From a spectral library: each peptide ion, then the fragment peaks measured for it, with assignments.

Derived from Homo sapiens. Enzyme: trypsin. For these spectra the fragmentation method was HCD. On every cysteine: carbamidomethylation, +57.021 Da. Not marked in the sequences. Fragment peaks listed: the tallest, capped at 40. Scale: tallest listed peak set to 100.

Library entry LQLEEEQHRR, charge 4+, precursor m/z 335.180
483.234 [100%] <y7-H2O²⁺>
242.151 [96%] <b2>
492.239 [94%] <y7²⁺>
102.056 [91%] <immonium E>
427.717 [90%] <y6²⁺>
197.130 [85%]
570.328 [77%]
363.196 [59%] <y5²⁺>
474.228 [59%]
175.120 [53%] <y1>
418.712 [47%] <y6-H2O²⁺>
131.119 [47%]
298.674 [42%] <y4²⁺>
402.873 [34%]
225.125 [33%] <b2-NH3>
354.190 [30%] <y5-H2O²⁺>
110.072 [25%] <immonium H>
129.103 [21%]
290.161 [21%] <y4-NH3²⁺>
345.677 [18%]
410.199 [17%]
353.184 [17%]
196.146 [16%]
286.134 [16%]
101.072 [16%] <immonium Q>
355.236 [16%] <b3>
129.067 [15%]
147.114 [15%]
409.706 [14%]
234.644 [14%] <y3²⁺>
112.088 [13%] <immonium R-NH3>
451.255 [13%] <y3-NH3>
548.782 [12%] <y8²⁺>
571.255 [12%]
465.717 [12%]
397.200 [12%]
215.141 [12%]
208.098 [11%]
214.157 [11%] <a2>
130.051 [11%]
Confidence in the match: secure

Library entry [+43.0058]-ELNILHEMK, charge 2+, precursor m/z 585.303
173.056 [100%] <b1>
544.255 [55%] <y4>
657.339 [54%] <y5>
344.193 [45%]
884.465 [39%] <y7>
301.187 [37%]
145.061 [33%] <a1>
770.423 [27%] <y6>
267.109 [26%] <HE internal>
147.113 [25%] <y1>
228.134 [24%] <LN internal>
380.193 [22%] <LHE internal>
286.140 [21%] <b2>
215.139 [20%]
389.185 [20%] <y3-H2O>
407.196 [20%] <y3>
203.103 [18%]
997.550 [17%] <y8>
278.153 [16%] <y2>
129.102 [16%] <y1-H2O>
607.319 [16%]
400.182 [15%] <b3>
200.139 [15%] <LN-CO internal>
339.166 [15%]
327.166 [14%]
132.066 [14%]
130.086 [13%] <y1-NH3>
197.128 [12%]
341.219 [11%] <LNI internal>
493.276 [10%] <ILHE internal>
251.150 [10%] <LH internal>
513.266 [10%] <b4>
478.277 [9%] <NILH internal>
720.404 [9%]
231.098 [9%]
867.439 [9%] <y7-NH3>
357.177 [8%]
398.149 [8%] <HEM internal>
380.139 [8%] <HEM-H2O internal>
241.118 [8%]
Confidence in the match: secure